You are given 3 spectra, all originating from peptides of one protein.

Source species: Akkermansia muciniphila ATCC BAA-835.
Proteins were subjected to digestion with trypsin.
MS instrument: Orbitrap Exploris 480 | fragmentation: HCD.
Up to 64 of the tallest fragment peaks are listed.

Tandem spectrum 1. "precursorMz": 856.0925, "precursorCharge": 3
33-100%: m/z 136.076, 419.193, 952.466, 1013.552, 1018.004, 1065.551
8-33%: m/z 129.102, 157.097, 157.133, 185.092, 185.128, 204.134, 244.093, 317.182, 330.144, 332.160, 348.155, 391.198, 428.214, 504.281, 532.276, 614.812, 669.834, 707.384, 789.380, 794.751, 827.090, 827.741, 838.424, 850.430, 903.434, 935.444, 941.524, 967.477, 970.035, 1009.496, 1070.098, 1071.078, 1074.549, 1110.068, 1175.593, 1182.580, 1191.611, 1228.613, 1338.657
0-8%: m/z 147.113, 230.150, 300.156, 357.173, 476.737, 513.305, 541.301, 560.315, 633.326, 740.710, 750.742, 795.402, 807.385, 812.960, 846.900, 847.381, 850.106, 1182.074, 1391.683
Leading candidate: SPYAITKLDGEYYLNMFRAEGK (99%)
Peaks accounted for:
  129.102 y1-H2O+
  136.076 Y immonium
  147.113 y1+
  157.097 a2+
  157.133 internal AI-CO
  185.092 b2+
  185.128 internal AI
  204.134 y2+
  230.150 internal TK
  330.144 b3-H2O+
  332.160 internal PYA
  348.155 b3+
  391.198 a4+
  419.193 b4+
  476.737 y8++
  504.281 a5+
  532.276 b5+
  560.315 y5+
  614.812 y10++
  633.326 b6+
  669.834 b12++
  707.384 y6+
  789.380 y13++
  838.424 y7+
  903.434 y15++
  935.444 y8-NH3+
  952.466 y8+
  967.477 y16++
  1009.496 y17-NH3++
  1018.004 y17++
  1065.551 y9+
  1074.549 y18++
  1110.068 y19++
  1175.593 b11+
  1182.074 b20++
  1182.580 y20-H2O++
  1228.613 y10+
  1338.657 b12+
  1391.683 y11+

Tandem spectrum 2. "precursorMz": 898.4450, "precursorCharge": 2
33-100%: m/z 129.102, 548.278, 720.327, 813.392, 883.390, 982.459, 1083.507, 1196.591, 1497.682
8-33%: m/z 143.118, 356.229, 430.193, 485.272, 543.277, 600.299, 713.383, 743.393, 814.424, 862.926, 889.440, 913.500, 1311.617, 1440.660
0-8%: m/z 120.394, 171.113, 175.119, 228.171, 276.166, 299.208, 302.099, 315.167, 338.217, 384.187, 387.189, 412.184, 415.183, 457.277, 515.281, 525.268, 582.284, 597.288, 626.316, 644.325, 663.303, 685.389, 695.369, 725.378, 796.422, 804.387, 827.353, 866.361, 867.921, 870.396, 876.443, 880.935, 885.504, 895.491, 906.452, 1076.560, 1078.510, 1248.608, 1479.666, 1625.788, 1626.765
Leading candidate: AVKGEDITVYGDGSQTR (99%)
Peaks accounted for:
  143.118 a2+
  171.113 b2+
  175.119 y1+
  228.171 internal VK
  276.166 y2+
  299.208 b3+
  302.099 internal GED
  315.167 internal KGE
  338.217 b4-H2O+
  356.229 b4+
  415.183 internal GEDI
  430.193 internal KGED
  457.277 a5+
  485.272 b5+
  548.278 y5+
  582.284 b6-H2O+
  600.299 b6+
  663.303 y6+
  685.389 a7+
  695.369 b7-H2O+
  713.383 b7+
  720.327 y7+
  796.422 b8-H2O+
  804.387 y15-H2O++
  813.392 y15++
  814.424 b8+
  862.926 y16++
  866.361 y8-NH3+
  883.390 y8+
  885.504 a9+
  889.440 p-H2O++
  895.491 b9-H2O+
  913.500 b9+
  982.459 y9+
  1076.560 b10+
  1083.507 y10+
  1196.591 y11+
  1248.608 b12+
  1311.617 y12+
  1440.660 y13+
  1479.666 y14-H2O+
  1497.682 y14+
  1625.788 y15+

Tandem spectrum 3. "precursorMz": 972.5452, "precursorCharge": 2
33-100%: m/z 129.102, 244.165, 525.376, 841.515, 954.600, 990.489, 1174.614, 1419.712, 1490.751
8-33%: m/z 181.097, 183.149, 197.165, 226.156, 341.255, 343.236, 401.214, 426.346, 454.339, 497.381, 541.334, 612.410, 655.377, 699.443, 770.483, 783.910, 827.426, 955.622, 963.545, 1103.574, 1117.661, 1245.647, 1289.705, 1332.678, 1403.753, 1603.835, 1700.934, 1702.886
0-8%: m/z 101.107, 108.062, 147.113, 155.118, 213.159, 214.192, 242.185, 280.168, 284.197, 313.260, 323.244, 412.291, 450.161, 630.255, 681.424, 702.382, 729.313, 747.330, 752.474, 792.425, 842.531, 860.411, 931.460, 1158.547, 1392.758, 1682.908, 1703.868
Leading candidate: KIVLASSAAIYGDNPTVPK (99%)
Peaks accounted for:
  101.107 a1+
  129.102 y1-H2O+
  147.113 y1+
  213.159 internal IV
  214.192 a2+
  226.156 y2-H2O+
  242.185 b2+
  244.165 y2+
  284.197 internal VLA
  313.260 a3+
  323.244 b3-H2O+
  341.255 b3+
  343.236 y3+
  426.346 a4+
  450.161 internal YGDN
  454.339 b4+
  497.381 a5+
  525.376 b5+
  541.334 y5+
  612.410 b6+
  655.377 y6+
  681.424 b7-H2O+
  699.443 b7+
  702.382 b14++
  752.474 b8-H2O+
  770.483 b8+
  792.425 b16-H2O++
  827.426 y8+
  841.515 b9+
  954.600 b10+
  963.545 p-H2O++
  990.489 y9+
  1103.574 y10+
  1117.661 b11+
  1174.614 y11+
  1245.647 y12+
  1289.705 b13+
  1332.678 y13+
  1403.753 b14+
  1419.712 y14+
  1490.751 y15+
  1603.835 y16+
  1682.908 b17-H2O+
  1700.934 b17+

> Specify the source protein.
NAD-dependent epimerase/dehydratase (Amuc_0029, B2UL87).

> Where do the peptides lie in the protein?
KIVLASSAAIYGDNPTVPK (110-128), SPYAITKLDGEYYLNMFRAEGK (138-159), AVKGEDITVYGDGSQTR (192-208).

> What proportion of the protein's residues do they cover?
A total of 58 of 308 residues (19%).